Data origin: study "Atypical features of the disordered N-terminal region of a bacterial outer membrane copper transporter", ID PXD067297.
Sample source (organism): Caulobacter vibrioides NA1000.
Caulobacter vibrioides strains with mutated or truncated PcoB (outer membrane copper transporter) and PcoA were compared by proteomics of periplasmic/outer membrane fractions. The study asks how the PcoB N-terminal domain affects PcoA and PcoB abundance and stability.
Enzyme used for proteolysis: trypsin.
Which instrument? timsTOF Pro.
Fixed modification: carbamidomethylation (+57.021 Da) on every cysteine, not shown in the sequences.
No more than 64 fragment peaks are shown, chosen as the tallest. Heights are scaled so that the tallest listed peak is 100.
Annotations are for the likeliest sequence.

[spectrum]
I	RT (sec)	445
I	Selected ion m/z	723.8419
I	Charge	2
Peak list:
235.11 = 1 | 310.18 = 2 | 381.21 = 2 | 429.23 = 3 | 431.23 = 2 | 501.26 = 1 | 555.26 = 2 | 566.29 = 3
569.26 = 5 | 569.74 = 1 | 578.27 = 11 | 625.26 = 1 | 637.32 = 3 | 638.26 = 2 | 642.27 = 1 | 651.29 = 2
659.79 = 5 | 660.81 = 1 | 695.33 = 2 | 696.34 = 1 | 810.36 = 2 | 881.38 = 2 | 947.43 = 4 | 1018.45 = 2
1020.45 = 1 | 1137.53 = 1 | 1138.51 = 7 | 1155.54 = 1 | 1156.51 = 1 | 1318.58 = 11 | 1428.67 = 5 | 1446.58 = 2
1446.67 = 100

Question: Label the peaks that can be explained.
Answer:
y2: 310.18
y3: 381.21
b3: 429.23
y5: 566.29
b10(2+): 569.26
y10(2+): 578.27
b5: 637.32
b11-NH3(2+): 642.27
y11-NH3(2+): 651.29
y11(2+): 659.79
y6: 695.33
y7: 810.36
b7: 881.38
y8: 947.43
y9: 1018.45
b10: 1137.53
y10-NH3: 1138.51
y11: 1318.58
p: 1446.67

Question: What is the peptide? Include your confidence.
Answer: KYHAHDEANAYK
Probability correct: 99%

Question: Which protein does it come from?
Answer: Small ribosomal subunit protein uS17 (rpsQ, B8H4E3), residues 41 to 52.

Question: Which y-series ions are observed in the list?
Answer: y2, y3, y5, y6, y7, y8, y9, y10 and y11.

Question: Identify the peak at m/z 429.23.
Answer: m/z 429.23 is identified as b3, representing the first 3 residues (KYH), charge 1+.

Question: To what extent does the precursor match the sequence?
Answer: Using the theoretical m/z of 723.8417, one obtains an error of +0.3 ppm.